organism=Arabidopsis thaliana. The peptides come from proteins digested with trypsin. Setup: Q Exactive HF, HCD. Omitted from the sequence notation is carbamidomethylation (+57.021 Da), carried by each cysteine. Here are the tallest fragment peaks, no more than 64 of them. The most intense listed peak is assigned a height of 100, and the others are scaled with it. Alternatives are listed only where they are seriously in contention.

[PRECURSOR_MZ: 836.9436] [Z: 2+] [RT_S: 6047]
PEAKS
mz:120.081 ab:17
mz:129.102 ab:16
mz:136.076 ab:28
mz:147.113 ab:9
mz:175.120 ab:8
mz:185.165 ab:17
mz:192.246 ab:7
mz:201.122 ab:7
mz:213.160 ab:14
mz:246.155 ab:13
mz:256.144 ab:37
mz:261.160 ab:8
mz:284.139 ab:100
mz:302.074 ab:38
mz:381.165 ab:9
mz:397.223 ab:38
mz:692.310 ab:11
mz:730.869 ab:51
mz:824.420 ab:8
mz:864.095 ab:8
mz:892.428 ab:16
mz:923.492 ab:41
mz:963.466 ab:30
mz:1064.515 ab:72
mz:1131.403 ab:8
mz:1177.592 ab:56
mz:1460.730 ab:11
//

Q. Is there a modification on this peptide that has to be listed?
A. Nope.

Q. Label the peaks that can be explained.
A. 284.139 (internal-PW), 1064.515 (y10), 1177.592 (y11), 730.869 (y13(2+)), 397.223 (internal-LPW), 256.144 (internal-PW-CO), 963.466 (y9), 185.165 (a2), 892.428 (y8), 129.102 (y1-H2O), 213.160 (b2), 1460.730 (y13), 692.310 (y6), 147.113 (y1), 201.122 (y2-NH3)

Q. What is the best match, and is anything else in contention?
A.
1. VLPWLTASLTEDEAK: near certain, 99%

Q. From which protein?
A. Zinc finger protein BRUTUS (BTS, Q8LPQ5), residues 475 to 489; number of other genes with the same peptide: 4.

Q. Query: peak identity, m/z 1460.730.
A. That peak, m/z 1460.730, is y13: the last 13 residues (PWLTASLTEDEAK), charge 1+.

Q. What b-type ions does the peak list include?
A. b2.

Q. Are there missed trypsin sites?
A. No.